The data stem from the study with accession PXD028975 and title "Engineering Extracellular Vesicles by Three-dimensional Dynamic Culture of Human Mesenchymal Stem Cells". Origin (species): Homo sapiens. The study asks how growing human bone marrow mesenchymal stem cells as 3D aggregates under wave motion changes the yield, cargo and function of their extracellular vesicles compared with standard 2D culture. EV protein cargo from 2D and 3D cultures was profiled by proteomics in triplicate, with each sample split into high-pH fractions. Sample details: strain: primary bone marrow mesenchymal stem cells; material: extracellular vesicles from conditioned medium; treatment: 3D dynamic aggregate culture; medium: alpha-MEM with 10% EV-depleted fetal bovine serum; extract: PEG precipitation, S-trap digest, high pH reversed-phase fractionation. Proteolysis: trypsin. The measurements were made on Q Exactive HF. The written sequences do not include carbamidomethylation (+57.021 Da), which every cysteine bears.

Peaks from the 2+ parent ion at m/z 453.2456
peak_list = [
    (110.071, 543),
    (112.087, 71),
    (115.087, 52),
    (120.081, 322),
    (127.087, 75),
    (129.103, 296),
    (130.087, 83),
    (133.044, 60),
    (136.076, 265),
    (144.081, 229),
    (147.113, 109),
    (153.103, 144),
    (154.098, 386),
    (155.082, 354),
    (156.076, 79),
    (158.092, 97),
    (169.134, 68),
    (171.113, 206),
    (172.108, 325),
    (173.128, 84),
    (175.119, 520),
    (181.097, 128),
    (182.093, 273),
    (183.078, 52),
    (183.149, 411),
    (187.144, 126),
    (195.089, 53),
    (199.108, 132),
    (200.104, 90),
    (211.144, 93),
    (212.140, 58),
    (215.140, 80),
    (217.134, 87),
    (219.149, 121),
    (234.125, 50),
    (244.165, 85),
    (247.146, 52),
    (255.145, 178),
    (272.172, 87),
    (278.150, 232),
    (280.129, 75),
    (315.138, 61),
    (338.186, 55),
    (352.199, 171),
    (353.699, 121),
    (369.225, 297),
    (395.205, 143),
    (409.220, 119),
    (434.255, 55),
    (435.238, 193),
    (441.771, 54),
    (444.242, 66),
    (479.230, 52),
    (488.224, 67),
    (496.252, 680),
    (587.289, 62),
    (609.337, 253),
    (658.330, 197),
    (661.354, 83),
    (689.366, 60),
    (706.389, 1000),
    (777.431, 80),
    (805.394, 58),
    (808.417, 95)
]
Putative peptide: QAPITGYR 99%
Explained intensity: 39%; Bond coverage: 7 of 7; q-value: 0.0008; Organism: Homo sapiens; Measured neutral mass: 904.477 Da; Specificity: one end was not made by the enzyme; Order not shown by the fragments: none
Annotated peaks:
- 112.087: imm R-NH3
- 136.076: imm Y
- 158.092: y1-NH3
- 172.108: a2
- 175.119: y1
- 182.093: b2-H2O
- 183.078: b2-NH3
- 200.104: b2
- 280.129: b3-NH3
- 338.186: y2
- 353.699: y6^2+
- 395.205: y3
- 444.242: p-H2O^2+
- 479.230: y4-NH3
- 496.252: y4
- 609.337: y5
- 689.366: y6-NH3
- 706.389: y6
- 777.431: y7